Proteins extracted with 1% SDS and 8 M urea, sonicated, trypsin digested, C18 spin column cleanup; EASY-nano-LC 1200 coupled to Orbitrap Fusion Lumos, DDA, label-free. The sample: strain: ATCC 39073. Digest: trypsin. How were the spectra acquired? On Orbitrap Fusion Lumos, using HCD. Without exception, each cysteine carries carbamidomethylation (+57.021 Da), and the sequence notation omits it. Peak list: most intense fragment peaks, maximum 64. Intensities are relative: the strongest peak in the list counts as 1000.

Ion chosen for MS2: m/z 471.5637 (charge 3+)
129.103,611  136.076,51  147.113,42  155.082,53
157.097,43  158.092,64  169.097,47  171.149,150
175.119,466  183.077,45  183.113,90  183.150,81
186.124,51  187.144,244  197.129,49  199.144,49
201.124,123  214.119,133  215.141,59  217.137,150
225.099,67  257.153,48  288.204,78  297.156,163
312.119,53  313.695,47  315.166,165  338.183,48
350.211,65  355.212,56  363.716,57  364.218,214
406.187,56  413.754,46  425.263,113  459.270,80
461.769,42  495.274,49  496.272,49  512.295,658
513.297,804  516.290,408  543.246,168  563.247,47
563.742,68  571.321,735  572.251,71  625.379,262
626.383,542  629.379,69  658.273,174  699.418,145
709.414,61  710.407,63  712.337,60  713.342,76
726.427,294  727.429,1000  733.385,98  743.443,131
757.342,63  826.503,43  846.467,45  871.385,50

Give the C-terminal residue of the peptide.
Arginine [R].

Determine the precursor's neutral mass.
Neutral mass = 3 × (m/z − 1.00728) = 1411.669 Da.

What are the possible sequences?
{"GVLGTNNVDHCAR": "99%"}

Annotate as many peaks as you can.
m/z 129.103: a2
m/z 157.097: b2
m/z 158.092: y1-NH3
m/z 175.119: y1
m/z 406.187: y3
m/z 543.246: y4
m/z 563.247: y10-H2O++
m/z 563.742: y10-NH3++
m/z 572.251: y10++
m/z 658.273: y5
m/z 757.342: y6
m/z 871.385: y7